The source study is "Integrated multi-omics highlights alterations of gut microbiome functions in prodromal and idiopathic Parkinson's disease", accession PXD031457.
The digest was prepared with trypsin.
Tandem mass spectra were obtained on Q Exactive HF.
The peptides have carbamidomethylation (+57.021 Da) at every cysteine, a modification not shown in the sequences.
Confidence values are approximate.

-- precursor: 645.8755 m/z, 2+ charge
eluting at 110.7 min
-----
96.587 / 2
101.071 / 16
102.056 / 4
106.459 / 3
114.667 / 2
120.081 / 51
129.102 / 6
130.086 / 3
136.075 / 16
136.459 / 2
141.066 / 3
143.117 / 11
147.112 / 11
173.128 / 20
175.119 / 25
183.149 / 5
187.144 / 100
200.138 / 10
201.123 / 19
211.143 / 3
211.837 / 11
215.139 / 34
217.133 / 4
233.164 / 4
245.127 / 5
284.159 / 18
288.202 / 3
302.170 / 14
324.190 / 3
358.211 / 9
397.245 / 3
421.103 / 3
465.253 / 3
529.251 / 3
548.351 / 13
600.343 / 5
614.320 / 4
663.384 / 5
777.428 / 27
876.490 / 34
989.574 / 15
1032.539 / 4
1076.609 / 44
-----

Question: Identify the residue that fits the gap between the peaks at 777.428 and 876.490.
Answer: A difference of 99.062 is observed; it matches valine (V), residue mass 99.068.

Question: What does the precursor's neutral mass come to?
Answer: The m/z less the proton mass (1.00728), all multiplied by 2, is 1289.736 Da.

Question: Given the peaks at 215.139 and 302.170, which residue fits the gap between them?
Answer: The two peaks differ by 87.031; this matches serine (S), residue mass 87.032.

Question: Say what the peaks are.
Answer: 175.119 is y1, 288.202 is y2, 548.351 is y4, 663.384 is y5, 777.428 is y6, 876.490 is y7, 989.574 is y8, 1076.609 is y9, 215.139 is b2, 302.170 is b3, 284.159 is b3-H2O, 397.245 is b4-H2O, 187.144 is a2, 173.128 is int LS-CO, 201.123 is int LS, 120.081 is immonium F

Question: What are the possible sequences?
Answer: TLSLVNDFIIR
Match probability: 99%

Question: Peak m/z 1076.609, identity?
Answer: The peak at m/z 1076.609 is assigned to y9, which represents the last 9 residues (SLVNDFIIR), charge 1+.

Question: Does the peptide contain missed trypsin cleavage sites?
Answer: Missed cleavages: none.

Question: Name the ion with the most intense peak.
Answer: m/z: 187.144 | Ion: a2 | Description: the first 2 residues (TL), charge 1+, minus CO